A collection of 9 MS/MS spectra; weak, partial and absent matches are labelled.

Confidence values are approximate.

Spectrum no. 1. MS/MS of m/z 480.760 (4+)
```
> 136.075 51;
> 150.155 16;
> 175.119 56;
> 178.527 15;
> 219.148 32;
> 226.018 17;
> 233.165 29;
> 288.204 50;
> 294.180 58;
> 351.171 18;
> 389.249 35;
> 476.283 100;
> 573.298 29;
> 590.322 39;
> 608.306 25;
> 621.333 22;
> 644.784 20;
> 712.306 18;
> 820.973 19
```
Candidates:
* ESKLNAIKYPDANSTLR: 0.90
Theoretical neutral mass: 1919.0112 Da
Bonds covered: 5 of 16
Residues whose order the peaks leave open: E1-A12
Peak annotations:
  476.283 y4
  175.119 y1
  136.075 imm(Y)
  288.204 y2
  590.322 y5
  389.249 y3
  573.298 y5-NH3
  621.333 b11-H2O 2+

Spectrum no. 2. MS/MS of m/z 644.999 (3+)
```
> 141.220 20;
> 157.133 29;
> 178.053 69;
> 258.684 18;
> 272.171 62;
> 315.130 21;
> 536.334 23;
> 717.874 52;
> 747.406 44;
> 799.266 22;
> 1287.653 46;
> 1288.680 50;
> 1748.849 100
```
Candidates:
* IAGQEFPDEKAFAKEPR: 0.90
Theoretical neutral mass: 1931.9741 Da
Bonds covered: 5 of 16
Residues whose order the peaks leave open: I1-A2, G3-E5, P7-A11, F12-E15, P16-R17
Peak annotations:
  1748.849 y15
  272.171 y2
  717.874 y12 2+
  1287.653 y11
  747.406 y6
  157.133 a2
  315.130 internal-GQE

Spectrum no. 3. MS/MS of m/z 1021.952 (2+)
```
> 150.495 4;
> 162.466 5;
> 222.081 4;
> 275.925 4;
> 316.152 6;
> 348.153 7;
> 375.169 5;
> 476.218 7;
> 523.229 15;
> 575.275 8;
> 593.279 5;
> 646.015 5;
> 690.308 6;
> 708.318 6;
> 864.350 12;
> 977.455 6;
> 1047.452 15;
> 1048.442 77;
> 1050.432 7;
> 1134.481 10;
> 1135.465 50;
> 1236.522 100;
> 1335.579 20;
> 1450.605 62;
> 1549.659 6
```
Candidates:
* AGTYTVDVTSPSPENC[+58.0055]TSR: 0.90
Peak annotations:
  1236.522 y11
  1048.442 y9
  1450.605 y13
  1135.465 y10
  1335.579 y12
  864.350 y7
  575.275 b6-H2O
  690.308 b7-H2O
  316.152 internal-TVD
  708.318 b7
  977.455 b10-H2O
  375.169 b4-H2O

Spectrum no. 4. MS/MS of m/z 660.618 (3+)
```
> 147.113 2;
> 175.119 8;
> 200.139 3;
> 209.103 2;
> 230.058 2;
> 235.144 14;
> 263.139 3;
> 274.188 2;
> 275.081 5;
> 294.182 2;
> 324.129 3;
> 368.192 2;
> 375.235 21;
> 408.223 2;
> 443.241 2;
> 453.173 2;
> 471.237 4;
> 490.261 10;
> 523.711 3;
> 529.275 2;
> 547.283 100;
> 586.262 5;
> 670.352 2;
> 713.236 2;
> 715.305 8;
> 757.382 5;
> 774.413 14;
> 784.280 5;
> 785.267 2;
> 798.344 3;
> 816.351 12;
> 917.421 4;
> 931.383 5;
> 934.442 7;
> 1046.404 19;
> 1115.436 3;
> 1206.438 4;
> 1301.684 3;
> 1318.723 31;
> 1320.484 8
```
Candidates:
* YVAHDETNDC[+58.0055]NIGDTVR: 0.90
Peak annotations:
  547.283 y5
  375.235 y3
  235.144 a2
  774.413 y7
  816.351 b7
  490.261 y4
  175.119 y1
  1320.484 b11
  715.305 b6
  757.382 y7-NH3
  586.262 b5
  471.237 b4
  917.421 y8-H2O
  1206.438 b10
  798.344 b7-H2O
  263.139 b2
  324.129 internal-AHD
  529.275 y5-H2O
  274.188 y2
  443.241 a4
  453.173 internal-AHDE
  209.103 internal-AH

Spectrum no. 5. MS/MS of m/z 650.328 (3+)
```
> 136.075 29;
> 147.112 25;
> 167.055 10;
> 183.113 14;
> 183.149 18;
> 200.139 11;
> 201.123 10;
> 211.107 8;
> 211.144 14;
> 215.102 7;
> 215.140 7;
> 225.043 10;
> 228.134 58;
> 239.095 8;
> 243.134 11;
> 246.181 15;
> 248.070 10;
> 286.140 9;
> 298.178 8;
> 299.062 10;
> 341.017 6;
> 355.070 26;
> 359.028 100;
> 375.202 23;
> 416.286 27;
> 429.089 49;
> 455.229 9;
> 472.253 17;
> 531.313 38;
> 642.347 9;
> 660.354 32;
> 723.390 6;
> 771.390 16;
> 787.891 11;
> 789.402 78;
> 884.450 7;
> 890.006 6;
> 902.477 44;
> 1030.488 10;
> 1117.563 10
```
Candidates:
* LNFPISC[+58.0055]SQIEENGIVK: 0.90
Peak annotations:
  228.134 b2
  416.286 y4
  147.112 y1
  375.202 b3
  472.253 b4
  771.390 y7-NH3
  246.181 y2
  200.139 a2
  787.891 y14 2+
  642.347 y6-NH3
  455.229 b4-NH3
  211.107 b2-NH3
  298.178 internal-PIS

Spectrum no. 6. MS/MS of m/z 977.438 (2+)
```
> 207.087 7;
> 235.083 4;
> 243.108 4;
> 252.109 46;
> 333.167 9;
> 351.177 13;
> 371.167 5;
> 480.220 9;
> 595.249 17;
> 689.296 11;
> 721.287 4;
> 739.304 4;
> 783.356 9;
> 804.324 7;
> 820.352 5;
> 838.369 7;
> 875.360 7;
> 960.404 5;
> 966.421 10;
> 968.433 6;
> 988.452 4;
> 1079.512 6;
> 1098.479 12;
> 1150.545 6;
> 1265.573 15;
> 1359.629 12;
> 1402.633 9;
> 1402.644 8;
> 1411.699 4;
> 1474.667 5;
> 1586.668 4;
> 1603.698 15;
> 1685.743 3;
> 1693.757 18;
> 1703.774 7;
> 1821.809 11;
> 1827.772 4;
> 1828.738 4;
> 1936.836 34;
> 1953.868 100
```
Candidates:
* GHEMHFLNIKEC[+58.0055]YM[+15.9949]K: 0.60
Peak annotations:
  1953.868 p
  966.421 b8
  875.360 y6
  968.433 p-H2O 2+
  1079.512 b9
  739.304 b6
  988.452 y7
  721.287 b6-H2O

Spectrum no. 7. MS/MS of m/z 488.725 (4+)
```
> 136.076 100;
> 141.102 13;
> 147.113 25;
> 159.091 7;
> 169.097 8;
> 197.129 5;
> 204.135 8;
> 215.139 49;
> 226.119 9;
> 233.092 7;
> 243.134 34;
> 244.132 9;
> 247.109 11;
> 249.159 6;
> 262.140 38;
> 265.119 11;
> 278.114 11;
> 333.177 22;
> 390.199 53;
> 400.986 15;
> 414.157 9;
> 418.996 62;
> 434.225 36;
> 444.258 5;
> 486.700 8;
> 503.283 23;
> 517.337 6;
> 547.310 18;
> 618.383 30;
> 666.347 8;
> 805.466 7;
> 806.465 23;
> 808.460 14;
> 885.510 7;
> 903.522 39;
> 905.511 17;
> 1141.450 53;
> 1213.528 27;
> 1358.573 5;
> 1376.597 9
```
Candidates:
* YIQTM[+15.9949]KAVM[+15.9949]DYDQADK: 0.90
Theoretical neutral mass: 1950.8703 Da
Bonds covered: 4 of 15
Residues whose order the peaks leave open: Y1-Y11, D12-Q13
Peak annotations:
  136.076 imm(Y)
  262.140 y2
  147.113 y1
  333.177 y3
  1376.597 b11
  244.132 y2-H2O
  249.159 a2

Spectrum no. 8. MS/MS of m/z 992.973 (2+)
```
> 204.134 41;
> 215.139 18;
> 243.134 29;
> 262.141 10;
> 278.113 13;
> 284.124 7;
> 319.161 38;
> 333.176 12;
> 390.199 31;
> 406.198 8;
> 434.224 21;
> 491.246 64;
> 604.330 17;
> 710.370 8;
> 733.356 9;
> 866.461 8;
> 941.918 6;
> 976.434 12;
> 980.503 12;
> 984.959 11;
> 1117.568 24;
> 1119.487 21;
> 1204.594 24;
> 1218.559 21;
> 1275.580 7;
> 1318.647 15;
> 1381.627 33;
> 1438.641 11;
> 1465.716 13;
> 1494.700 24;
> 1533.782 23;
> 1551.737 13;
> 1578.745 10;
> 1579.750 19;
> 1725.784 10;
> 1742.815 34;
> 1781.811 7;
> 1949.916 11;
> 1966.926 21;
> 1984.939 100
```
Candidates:
* IQFKDYAAWTQDEQNK: 0.60
Peak annotations:
  1984.939 p
  1119.487 y9
  1578.745 b13-H2O
  1725.784 y14-H2O

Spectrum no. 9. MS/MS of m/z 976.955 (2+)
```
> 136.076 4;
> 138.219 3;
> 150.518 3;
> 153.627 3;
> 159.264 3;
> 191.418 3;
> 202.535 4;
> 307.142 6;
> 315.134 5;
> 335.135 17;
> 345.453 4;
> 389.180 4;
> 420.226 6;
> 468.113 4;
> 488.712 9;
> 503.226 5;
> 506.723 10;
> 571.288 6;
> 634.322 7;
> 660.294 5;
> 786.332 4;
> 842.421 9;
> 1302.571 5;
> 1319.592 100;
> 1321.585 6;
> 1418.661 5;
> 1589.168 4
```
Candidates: unassigned

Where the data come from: Sample: Flavobacterium johnsoniae. Digestion of the proteins employed trypsin. Data acquired on Q Exactive Plus. Fragment peaks have been charge-reduced to 1+ wherever their charge could be determined.